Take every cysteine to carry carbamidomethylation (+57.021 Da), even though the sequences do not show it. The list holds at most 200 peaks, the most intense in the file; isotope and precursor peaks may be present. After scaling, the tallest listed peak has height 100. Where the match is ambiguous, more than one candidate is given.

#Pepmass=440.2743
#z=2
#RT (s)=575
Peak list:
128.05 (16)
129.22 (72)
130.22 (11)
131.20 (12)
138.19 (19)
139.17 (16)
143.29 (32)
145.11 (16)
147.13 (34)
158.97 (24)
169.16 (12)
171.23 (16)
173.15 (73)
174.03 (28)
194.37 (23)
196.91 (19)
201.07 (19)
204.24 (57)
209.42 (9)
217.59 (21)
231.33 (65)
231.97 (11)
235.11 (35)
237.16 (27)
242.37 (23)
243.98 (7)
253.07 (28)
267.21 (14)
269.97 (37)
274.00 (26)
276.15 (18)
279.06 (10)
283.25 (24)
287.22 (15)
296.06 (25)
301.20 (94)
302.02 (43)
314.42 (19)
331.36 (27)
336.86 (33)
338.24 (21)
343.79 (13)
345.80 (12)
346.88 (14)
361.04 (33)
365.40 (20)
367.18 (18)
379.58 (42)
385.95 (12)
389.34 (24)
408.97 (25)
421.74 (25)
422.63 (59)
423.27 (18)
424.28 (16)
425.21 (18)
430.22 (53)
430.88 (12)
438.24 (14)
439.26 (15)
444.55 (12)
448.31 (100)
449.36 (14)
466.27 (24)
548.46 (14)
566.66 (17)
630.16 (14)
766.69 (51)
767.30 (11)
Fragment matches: 147.13 [y1 +K] | 204.24 [y2 +G] | 301.20 [y3 +P] | 438.24 [y4 +H] | 766.69 [y7 +SLK] | 201.07 [b2 +IS] | 314.42 [b3 +L] | 129.22 [y1-H2O] | 283.25 [y3-H2O] | 173.15 [a2]
Putative peptide: ISLKHPGK
Est. probability: 99%
PTMs: none
Mass error: +0.3 ppm
Backbone bonds with an ion: 7 of 7
Protein's organism: Homo sapiens
Precursor neutral mass: 878.534 Da

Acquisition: The biological source of the sample is Homo sapiens. The sample: material: cerebrospinal fluid; time: first demyelinating attack. Protease: trypsin. Acquisition instrument: Orbitrap Fusion. MS2 resolution: low (0.5 m/z tolerance).